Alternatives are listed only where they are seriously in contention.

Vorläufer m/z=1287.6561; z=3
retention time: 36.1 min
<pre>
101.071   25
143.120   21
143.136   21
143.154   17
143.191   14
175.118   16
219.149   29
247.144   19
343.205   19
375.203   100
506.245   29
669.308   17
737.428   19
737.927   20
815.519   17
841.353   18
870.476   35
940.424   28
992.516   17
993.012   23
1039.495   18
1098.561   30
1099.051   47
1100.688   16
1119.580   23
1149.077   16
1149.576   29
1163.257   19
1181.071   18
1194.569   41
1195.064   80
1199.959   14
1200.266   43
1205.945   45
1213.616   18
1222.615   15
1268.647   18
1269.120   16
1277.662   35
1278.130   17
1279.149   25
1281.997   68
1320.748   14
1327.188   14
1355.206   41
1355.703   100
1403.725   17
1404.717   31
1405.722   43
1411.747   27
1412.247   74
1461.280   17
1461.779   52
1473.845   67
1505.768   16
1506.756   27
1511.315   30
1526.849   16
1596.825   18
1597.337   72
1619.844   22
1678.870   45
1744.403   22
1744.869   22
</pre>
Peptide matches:
  FVQMYGDVVLGVQKTPDEDHEPFETAIAAIKKER, probability 90%
Modified residues: none
Monoisotopic mass: 3859.9455 Da
Share of listed intensity explained: 58%
Bond coverage: 16 of 33
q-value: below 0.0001
From protein: Pyruvate, phosphate dikinase (Amuc_1974, B2UNS1)
Species: Akkermansia muciniphila
Precursor neutral mass: 3859.946 Da
Marked peaks: 375.203 -> b3; 1355.703 -> y24++ iso1; 1195.064 -> b21++ iso1; 1412.247 -> y25++ iso1; 1281.997 -> p-NH3+++; 1473.845 -> y13; 1461.779 -> y26++ iso1; 1355.206 -> y24++; 1194.569 -> b21++; 870.476 -> y15++; 1098.561 -> y19++; 219.149 -> a2; 506.245 -> b4; 1149.576 -> y20++ iso1; 940.424 -> b8; 1411.747 -> y25++; 101.071 -> Q immonium; 993.012 -> y17++ iso1; 737.927 -> y13++ iso1; 737.428 -> y13++; 247.144 -> b2; 1596.825 -> y29++; 1268.647 -> y22-NH3++; 841.353 -> b7; 1039.495 -> b9; 669.308 -> b5; 815.519 -> y7; 1461.280 -> y26++; 992.516 -> y17++; 175.118 -> y1; 1100.688 -> y10; 1149.077 -> y20++

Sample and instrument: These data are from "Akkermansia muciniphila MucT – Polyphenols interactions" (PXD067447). Material from Akkermansia muciniphila ATCC BAA-835 was analysed. Proteolytic enzyme: trypsin. Spectra were acquired by HCD fragmentation; the instrument was Orbitrap Exploris 480.